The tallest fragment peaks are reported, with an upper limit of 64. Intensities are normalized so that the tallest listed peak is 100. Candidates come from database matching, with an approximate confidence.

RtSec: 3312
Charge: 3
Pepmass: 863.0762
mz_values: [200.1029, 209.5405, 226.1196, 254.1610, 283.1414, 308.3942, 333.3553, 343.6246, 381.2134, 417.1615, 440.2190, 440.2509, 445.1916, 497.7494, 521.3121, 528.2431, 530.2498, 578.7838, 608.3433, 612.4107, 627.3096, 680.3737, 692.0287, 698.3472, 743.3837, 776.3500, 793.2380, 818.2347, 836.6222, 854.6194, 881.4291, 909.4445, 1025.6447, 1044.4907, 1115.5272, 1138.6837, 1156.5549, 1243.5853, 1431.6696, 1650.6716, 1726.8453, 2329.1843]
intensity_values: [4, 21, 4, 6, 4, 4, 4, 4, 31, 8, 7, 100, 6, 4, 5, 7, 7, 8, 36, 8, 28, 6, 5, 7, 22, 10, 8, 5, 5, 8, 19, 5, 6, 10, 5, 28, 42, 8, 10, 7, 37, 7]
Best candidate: YRQQAAYYAQTSPQGMPQHPPAP, 0.90
PTMs: none
Formula: C115H167N33O34S
Theoretical neutral mass: 2586.2074 Da
Error: -0.2 ppm
Share of listed intensity explained: 28%
From protein: Far upstream element-binding protein 1 (FUBP1, Q96AE4)
Species: Homo sapiens
Peak annotations: 283.14 int(PQG) | 381.21 y4 | 578.78 y11^2+ | 743.38 y7 | 881.43 b7 | 1044.49 b8 | 1115.53 b9 | 1156.55 y11 | 1243.59 b10 | 1431.67 b12

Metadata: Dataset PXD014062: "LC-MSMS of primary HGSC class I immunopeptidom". The analysed material came from Homo sapiens. Experimental condition: material: ovarian tumor tissue; clinical group: high-grade serous ovarian carcinoma; extract: MHC class I immunoprecipitated peptides (W6/32). The peptides were analyzed without enzymatic digestion. Spectra from Q Exactive HF.